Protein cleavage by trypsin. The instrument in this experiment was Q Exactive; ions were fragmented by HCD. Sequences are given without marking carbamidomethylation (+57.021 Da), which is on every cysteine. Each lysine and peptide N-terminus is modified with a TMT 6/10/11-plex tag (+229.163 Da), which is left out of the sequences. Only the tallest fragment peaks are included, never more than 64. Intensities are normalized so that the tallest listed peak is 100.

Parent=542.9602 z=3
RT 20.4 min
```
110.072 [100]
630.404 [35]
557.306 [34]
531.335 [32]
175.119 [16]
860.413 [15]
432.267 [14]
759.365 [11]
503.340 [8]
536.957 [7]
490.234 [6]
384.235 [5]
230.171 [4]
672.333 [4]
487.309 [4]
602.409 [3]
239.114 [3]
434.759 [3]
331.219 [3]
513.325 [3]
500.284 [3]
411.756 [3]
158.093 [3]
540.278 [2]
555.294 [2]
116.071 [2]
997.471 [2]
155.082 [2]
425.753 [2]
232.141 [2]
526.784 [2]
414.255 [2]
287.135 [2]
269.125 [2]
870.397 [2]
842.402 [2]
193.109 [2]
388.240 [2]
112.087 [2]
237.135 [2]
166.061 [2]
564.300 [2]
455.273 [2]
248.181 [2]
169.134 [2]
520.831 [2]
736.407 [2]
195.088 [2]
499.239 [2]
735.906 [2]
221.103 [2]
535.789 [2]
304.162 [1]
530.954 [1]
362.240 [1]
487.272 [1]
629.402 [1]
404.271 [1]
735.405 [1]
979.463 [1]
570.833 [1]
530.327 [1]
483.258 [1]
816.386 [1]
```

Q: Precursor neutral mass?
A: 1625.859 Da, which is the difference m/z − 1.00728 multiplied by 3.

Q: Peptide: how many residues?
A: 13 residues.

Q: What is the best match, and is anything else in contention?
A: TTVVHTSDGPVER
Conf.: high
Competing matches: none found

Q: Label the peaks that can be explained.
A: 175.119 is y1, 304.162 is y2, 500.284 is y4, 557.306 is y5, 672.333 is y6, 759.365 is y7, 860.413 is y8, 997.471 is y9, 499.239 is y9++, 331.219 is b1, 432.267 is b2, 531.335 is b3, 630.404 is b4, 384.235 is b5++, 434.759 is b6++, 535.789 is b8++, 564.300 is b9++, 158.093 is y1-NH3, 287.135 is y2-NH3, 483.258 is y4-NH3, 540.278 is y5-NH3, 842.402 is y8-H2O, 979.463 is y9-H2O, 490.234 is y9-H2O++, 414.255 is b2-H2O, 513.325 is b3-H2O, 425.753 is b6-H2O++, 526.784 is b8-H2O++, 555.294 is b9-H2O++, 404.271 is a2, 503.340 is a3, 602.409 is a4, 536.957 is p-H2O+++, 155.082 is internal GP, 221.103 is internal HT-H2O, 237.135 is internal VH, 239.114 is internal HT, 110.072 is Imm-H, 112.087 is Imm-R-NH3, 230.171 is whole tag

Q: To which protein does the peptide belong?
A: C2H2-type domain-containing protein (A0A669DYA7), residues 620 to 632 (other genes whose proteins hold it: 2).